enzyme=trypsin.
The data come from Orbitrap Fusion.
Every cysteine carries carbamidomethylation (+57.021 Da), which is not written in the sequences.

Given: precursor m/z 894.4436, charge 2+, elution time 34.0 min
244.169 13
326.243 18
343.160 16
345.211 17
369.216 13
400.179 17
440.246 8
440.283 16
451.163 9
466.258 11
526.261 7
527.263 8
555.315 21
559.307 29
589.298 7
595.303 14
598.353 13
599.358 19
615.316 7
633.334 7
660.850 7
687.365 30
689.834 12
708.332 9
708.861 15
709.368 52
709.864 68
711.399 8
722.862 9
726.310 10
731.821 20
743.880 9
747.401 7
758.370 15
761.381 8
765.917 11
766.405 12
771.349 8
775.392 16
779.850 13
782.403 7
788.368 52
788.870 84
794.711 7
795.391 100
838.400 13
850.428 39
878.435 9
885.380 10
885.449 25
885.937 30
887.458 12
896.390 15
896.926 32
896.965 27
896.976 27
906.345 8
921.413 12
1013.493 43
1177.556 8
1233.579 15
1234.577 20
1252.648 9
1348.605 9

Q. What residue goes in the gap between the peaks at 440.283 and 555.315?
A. Gap: 115.032 | Match: aspartate (D) | Residue mass: 115.027

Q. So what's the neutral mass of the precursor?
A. M = (m/z − 1.00728) × 2 = 1786.873 Da.

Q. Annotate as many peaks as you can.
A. 244.169 -> y_2 +PK, 345.211 -> y_3 +T, 559.307 -> y_5 +DV, 687.365 -> y_6 +Q, 850.428 -> y_7 +Y, 1013.493 -> y_8 +Y, 1233.579 -> y_10 +GY, 1348.605 -> y_11 +D, 731.821 -> y_12(2+) +N, 788.368 -> y_13(2+) +L, 326.243 -> b_3 +LVL, 440.283 -> b_4 +N, 555.315 -> b_5 +D, 775.392 -> b_7 +GY, 779.850 -> y_13-17(2+), 595.303 -> b_6-17, 758.370 -> b_7-17, 747.401 -> a_7, 885.449 -> parent-18(2+), 885.937 -> parent-17(2+), 343.160 -> int. LND, 400.179 -> int. LNDG, 788.870 -> y_13(2+) iso1, 1234.577 -> y_10 iso1

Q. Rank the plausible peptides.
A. {"LVLNDGYYYQDVTPK": 0.99}

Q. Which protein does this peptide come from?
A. Lipopolysaccharide export system permease protein (BB050_00533, A0AAC9CX91, Flavobacterium anhuiense), residues 208 to 222 (not unique: other genes encoding it, 1).

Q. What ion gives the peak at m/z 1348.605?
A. m/z 1348.605 is assigned as y_11, that is, the last 11 residues (DGYYYQDVTPK), charge 1+.

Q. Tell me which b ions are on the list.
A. b3, b4, b5 and b7.